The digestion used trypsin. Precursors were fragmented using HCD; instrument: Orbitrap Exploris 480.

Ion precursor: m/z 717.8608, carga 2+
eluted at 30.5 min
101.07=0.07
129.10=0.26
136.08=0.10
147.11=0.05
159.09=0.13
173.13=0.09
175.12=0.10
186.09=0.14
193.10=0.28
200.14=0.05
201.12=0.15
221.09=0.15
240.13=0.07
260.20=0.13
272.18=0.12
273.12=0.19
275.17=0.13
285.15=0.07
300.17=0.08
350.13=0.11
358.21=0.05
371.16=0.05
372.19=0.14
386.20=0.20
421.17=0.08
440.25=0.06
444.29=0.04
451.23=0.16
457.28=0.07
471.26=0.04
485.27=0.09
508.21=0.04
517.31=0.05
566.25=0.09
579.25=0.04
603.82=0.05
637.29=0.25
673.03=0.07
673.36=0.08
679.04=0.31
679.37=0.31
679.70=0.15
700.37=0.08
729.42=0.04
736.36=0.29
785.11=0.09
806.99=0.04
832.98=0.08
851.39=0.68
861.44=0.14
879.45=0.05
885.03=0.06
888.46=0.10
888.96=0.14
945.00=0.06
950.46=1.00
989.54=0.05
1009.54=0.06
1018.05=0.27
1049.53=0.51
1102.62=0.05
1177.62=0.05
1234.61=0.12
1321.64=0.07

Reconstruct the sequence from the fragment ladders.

With m/z 717.8608 and charge 2+, the precursor has a neutral mass of 1433.707 Da.

Beginning at water plus a proton (19.018), read the y ions from the C-terminus:
y1 175.12: +156.10 = R
y3 451.23: +276.11 = a gap that may be E + F (this step gives no order)
y4 566.25: +115.02 = D
y5 637.29: +71.04 = A
y6 736.36: +99.07 = V
y7 851.39: +115.03 = D
y8 950.46: +99.07 = V
y9 1049.53: +99.07 = V
y11 1234.61: +185.08 = a gap that may be A + N, or G + Q (this step gives no order)
y12 1321.64: +87.03 = S
Going from the last y ion to the whole peptide (MH+): 113.07 = L/I

b-ion series, N-terminus onward, starting at 1.007 (a proton):
b2 201.12: +200.11 = a gap that may be L/I + S, or T + V (this step gives no order)
b4 386.20: +185.08 = a gap that may be A + N, or G + Q (this step gives no order)
b5 485.27: +99.07 = V

Result: LS[185.08]VVDVAD[276.11]R, incomplete where a mass is shown. L = Leu or Ile.

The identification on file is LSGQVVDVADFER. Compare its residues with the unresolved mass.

185.08 Da is GQ, whose residues add up to 185.080.
276.11 Da is FE, whose residues add up to 276.111.
Calculated mass 1433.715 Da; observed 1433.707 Da.

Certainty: 90%
Fragment ions: y1 (175.12); y3 (451.23); y4 (566.25); y5 (637.29); y6 (736.36); y7 (851.39); y8 (950.46); y9 (1049.53); y11 (1234.61); y12 (1321.64); b2 (201.12); b4 (386.20); b5 (485.27); b3-H2O (240.13); a2 (173.13); a4 (358.21); a5 (457.28); GQ internal (186.09); SGQ internal (273.12); GQV internal (285.15); SGQV internal (372.19); immonium Q (101.07)